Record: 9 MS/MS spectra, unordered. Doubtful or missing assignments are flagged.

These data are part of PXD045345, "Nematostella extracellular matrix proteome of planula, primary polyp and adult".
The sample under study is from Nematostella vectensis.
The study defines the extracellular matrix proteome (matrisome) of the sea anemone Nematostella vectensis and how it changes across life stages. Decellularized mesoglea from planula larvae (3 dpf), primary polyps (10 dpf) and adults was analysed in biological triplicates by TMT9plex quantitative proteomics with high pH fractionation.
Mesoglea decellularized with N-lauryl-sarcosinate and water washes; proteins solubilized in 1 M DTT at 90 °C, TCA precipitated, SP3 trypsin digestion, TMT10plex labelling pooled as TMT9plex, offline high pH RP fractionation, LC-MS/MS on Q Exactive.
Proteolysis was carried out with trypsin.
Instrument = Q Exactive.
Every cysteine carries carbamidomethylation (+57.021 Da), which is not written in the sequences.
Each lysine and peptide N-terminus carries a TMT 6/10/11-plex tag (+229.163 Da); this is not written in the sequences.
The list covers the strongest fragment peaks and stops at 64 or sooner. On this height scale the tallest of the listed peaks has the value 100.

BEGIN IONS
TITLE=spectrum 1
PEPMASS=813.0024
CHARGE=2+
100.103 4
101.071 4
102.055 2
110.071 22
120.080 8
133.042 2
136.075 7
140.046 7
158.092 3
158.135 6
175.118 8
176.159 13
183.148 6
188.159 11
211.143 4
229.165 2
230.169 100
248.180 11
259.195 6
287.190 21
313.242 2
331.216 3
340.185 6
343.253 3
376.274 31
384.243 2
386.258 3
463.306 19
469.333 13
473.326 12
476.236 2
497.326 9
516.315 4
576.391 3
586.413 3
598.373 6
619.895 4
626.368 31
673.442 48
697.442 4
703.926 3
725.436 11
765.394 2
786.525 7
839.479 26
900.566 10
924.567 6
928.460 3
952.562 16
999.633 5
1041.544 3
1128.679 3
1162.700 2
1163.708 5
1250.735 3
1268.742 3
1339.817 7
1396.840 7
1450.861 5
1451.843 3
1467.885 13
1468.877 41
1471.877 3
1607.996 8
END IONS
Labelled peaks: 376.274 (y1) | 463.306 (y2) | 626.368 (y3) | 725.436 (y4) | 839.479 (y5) | 786.525 (b3) | 900.566 (b4) | 999.633 (b5) | 1162.700 (b6) | 101.071 (Q immonium) | 136.075 (Y immonium) | 230.169 (cleaved tag)
Best hit: KQANVYSK (0.70); something else (0.30)

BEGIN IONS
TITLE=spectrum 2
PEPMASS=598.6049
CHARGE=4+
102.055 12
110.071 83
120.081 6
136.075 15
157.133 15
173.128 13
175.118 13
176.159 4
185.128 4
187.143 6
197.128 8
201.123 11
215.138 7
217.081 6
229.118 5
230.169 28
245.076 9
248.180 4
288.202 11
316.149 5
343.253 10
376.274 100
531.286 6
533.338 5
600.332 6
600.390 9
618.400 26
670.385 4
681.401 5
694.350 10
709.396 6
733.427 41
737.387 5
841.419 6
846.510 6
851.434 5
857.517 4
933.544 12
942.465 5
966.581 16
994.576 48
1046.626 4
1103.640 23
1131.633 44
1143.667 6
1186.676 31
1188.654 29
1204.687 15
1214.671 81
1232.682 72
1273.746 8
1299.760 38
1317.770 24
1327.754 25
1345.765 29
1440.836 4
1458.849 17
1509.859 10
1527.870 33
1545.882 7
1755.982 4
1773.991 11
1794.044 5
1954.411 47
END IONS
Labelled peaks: 376.274 (y1) | 618.400 (y3) | 733.427 (y4) | 846.510 (y5) | 933.544 (y6) | 1046.626 (y7) | 533.338 (b2) | 857.517 (b5) | 994.576 (b6) | 1131.633 (b7) | 1232.682 (b8) | 1345.765 (b9) | 1458.849 (b10) | 1545.882 (b11) | 1773.991 (b13) | 600.390 (y3-H2O) | 1214.671 (b8-H2O) | 1327.754 (b9-H2O) | 1440.836 (b10-H2O) | 1527.870 (b11-H2O) | 1755.982 (b13-H2O) | 966.581 (a6) | 1103.640 (a7) | 1204.687 (a8) | 1317.770 (a9) | 173.128 (int. LS-CO) | 187.143 (int. TI-CO) | 197.128 (int. PV) | 201.123 (int. LS) | 215.138 (int. TI) | 217.081 (int. DE-CO) | 229.118 (int. LD) | 245.076 (int. DE) | 316.149 (int. SLD) | 102.055 (E immonium) | 110.071 (H immonium) | 120.081 (F immonium) | 230.169 (cleaved tag)
Best hit: FRPVQHHTILSLDEIK (0.99)
PTMs: only the fixed ones | Bonds covered: 11 of 15

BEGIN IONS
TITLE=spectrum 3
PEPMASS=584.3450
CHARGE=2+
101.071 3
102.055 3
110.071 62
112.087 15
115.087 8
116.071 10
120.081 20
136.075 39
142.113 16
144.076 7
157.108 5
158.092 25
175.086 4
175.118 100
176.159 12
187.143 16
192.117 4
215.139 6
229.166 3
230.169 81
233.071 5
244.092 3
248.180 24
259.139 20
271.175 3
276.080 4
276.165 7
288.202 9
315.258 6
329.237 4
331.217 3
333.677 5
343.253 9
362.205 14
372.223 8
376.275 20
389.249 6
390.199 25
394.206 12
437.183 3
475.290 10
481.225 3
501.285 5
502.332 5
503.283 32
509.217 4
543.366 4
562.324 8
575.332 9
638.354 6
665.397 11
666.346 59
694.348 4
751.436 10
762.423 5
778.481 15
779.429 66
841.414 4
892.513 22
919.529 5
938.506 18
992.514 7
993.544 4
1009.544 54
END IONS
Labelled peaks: 175.118 (y1) | 276.165 (y2) | 389.249 (y3) | 502.332 (y4) | 665.397 (y5) | 778.481 (y6) | 390.199 (b1) | 503.283 (b2) | 666.346 (b3) | 779.429 (b4) | 892.513 (b5) | 157.108 (y1-H2O) | 158.092 (y1-NH3) | 259.139 (y2-NH3) | 372.223 (y3-NH3) | 362.205 (a1) | 475.290 (a2) | 638.354 (a3) | 751.436 (a4) | 575.332 (precursor-H2O++) | 187.143 (int. LT-CO) | 215.139 (int. LT) | 112.087 (R-NH3 immonium) | 136.075 (Y immonium) | 230.169 (cleaved tag)
Best hit: CIYLLTR (0.90)
PTMs: only the fixed ones | Bonds covered: 6 of 6

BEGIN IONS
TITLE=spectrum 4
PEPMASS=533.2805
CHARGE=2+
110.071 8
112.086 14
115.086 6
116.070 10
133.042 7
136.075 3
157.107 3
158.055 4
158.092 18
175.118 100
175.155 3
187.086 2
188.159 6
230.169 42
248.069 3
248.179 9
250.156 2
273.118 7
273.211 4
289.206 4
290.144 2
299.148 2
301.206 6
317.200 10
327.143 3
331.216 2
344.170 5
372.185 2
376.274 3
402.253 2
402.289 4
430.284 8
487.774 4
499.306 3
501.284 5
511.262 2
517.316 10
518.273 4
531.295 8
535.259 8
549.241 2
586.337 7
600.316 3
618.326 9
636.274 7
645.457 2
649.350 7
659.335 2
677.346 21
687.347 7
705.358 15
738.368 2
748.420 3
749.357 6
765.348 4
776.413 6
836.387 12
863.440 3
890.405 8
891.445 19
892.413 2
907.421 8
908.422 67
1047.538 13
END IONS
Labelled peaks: 175.118 (y1) | 290.144 (y2) | 549.241 (y4) | 636.274 (y5) | 749.357 (y6) | 317.200 (b1) | 430.284 (b2) | 517.316 (b3) | 677.346 (b4) | 776.413 (b5) | 891.445 (b6) | 157.107 (y1-H2O) | 158.092 (y1-NH3) | 273.118 (y2-NH3) | 372.185 (y3-NH3) | 499.306 (b3-H2O) | 659.335 (b4-H2O) | 289.206 (a1) | 402.289 (a2) | 649.350 (a4) | 748.420 (a5) | 863.440 (a6) | 112.086 (R-NH3 immonium) | 133.042 (C(cam) immonium) | 230.169 (cleaved tag)
Best hit: SISCVDR (0.85); something else (0.15)
PTMs: only the fixed ones | Bonds covered: 6 of 6

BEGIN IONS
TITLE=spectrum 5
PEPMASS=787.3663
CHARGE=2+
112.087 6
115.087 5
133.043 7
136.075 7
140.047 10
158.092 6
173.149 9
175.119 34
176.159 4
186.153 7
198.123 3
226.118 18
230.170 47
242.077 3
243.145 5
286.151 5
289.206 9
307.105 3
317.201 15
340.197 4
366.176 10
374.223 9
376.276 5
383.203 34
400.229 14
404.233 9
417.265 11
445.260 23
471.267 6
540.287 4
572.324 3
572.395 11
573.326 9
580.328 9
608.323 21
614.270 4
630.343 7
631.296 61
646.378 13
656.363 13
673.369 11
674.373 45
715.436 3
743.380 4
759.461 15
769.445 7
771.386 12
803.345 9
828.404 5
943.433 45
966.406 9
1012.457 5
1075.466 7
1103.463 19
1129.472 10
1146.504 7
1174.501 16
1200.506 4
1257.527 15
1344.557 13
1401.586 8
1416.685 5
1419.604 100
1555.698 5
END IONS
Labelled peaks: none made
Best hit: no reliable match

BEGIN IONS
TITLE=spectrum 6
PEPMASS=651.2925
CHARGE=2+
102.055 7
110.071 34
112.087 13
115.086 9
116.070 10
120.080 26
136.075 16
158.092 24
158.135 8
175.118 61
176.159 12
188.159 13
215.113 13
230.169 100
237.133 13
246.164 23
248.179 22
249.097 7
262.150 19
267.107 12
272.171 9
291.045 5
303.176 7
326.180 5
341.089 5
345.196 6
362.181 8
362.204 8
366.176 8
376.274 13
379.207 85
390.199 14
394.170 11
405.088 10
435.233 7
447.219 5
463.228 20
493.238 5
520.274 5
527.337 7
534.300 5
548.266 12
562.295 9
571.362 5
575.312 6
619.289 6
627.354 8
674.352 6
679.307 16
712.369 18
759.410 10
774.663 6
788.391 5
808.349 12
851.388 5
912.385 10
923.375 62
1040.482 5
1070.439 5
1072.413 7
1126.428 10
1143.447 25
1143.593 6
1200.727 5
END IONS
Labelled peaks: 175.118 (y1) | 379.207 (y3) | 912.385 (y8) | 390.199 (b1) | 447.219 (b2) | 548.266 (b3) | 679.307 (b4) | 808.349 (b5) | 923.375 (b6) | 1070.439 (b7) | 158.092 (y1-NH3) | 215.113 (y2-NH3) | 362.181 (y3-NH3) | 362.204 (a1) | 520.274 (a3) | 102.055 (E immonium) | 112.087 (R-NH3 immonium) | 120.080 (F immonium) | 230.169 (cleaved tag)
Best hit: CGTMEDFGR (0.95)
PTMs: only the fixed ones | Bonds covered: 8 of 8

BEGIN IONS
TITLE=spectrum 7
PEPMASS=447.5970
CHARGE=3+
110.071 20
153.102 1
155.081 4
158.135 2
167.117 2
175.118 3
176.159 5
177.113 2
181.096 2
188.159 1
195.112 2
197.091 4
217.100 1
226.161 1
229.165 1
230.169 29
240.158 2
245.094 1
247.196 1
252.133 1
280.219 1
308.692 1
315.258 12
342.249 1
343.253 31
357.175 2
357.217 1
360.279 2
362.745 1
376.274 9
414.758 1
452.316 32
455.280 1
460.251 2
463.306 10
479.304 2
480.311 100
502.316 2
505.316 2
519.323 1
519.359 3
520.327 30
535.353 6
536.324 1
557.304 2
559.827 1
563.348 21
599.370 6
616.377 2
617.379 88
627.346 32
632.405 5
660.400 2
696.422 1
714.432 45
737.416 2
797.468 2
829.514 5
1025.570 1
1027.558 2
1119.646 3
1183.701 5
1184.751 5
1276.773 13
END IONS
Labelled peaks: 376.274 (y1) | 463.306 (y2) | 520.327 (y3) | 617.379 (y4) | 714.432 (y5) | 343.253 (b1) | 480.311 (b2) | 627.346 (b3) | 502.316 (y3-H2O) | 599.370 (y4-H2O) | 696.422 (y5-H2O) | 797.468 (y6-CH4SO) | 563.348 (b3-CH4SO) | 660.400 (b4-CH4SO) | 315.258 (a1) | 452.316 (a2) | 155.081 (int. PG) | 167.117 (int. PP-CO) | 195.112 (int. PP) | 217.100 (int. M(ox)P-CO) | 245.094 (int. M(ox)P) | 252.133 (int. PPG) | 110.071 (H immonium) | 230.169 (cleaved tag)
Best hit: IHM(ox)PPGSK (0.99)
PTMs: oxidation on M3 | Bonds covered: 7 of 7

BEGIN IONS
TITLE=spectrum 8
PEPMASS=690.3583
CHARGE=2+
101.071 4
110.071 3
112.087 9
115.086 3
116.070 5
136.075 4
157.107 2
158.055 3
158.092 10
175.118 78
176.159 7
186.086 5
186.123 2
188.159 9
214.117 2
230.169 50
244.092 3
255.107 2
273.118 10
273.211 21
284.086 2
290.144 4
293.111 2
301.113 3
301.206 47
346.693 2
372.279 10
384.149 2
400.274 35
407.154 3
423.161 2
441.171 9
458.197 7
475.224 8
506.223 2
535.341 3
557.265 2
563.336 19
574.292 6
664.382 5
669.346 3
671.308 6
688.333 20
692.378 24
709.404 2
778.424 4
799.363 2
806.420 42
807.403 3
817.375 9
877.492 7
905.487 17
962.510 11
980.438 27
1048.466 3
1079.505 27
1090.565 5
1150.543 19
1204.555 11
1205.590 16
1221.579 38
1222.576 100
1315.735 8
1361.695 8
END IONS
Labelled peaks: none made
Best hit: not identified

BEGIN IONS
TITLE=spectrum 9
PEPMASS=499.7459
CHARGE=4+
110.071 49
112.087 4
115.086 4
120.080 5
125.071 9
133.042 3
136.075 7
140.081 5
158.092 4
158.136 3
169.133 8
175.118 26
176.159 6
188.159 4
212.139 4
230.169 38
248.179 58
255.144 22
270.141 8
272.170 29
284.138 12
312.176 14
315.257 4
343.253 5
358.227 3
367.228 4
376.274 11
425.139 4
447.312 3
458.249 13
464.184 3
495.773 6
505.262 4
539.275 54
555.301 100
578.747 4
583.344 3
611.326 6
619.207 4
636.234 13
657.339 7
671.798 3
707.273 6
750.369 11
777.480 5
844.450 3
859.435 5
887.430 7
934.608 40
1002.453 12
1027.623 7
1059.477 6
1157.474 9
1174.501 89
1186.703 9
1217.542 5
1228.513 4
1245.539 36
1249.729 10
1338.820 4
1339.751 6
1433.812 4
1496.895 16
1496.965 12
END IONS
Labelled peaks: 175.118 (y1) | 272.170 (y2) | 458.249 (y3) | 555.301 (y4) | 367.228 (b1) | 539.275 (b3) | 270.141 (b3++) | 750.369 (b5) | 887.430 (b6) | 1002.453 (b7) | 1059.477 (b8) | 1174.501 (b9) | 1245.539 (b10) | 671.798 (b11++) | 158.092 (y1-NH3) | 255.144 (y2-NH3) | 1157.474 (b9-NH3) | 578.747 (b9-H2O++) | 1228.513 (b10-NH3) | 859.435 (a6) | 1217.542 (a10) | 284.138 (int. PW) | 425.139 (int. HDGD) | 464.184 (int. DPNH) | 636.234 (int. PNHDGD) | 110.071 (H immonium) | 112.087 (R-NH3 immonium) | 230.169 (cleaved tag)
Best hit: HGDPNHDGDAPVPWPR (0.99)
PTMs: only the fixed ones | Bonds covered: 13 of 15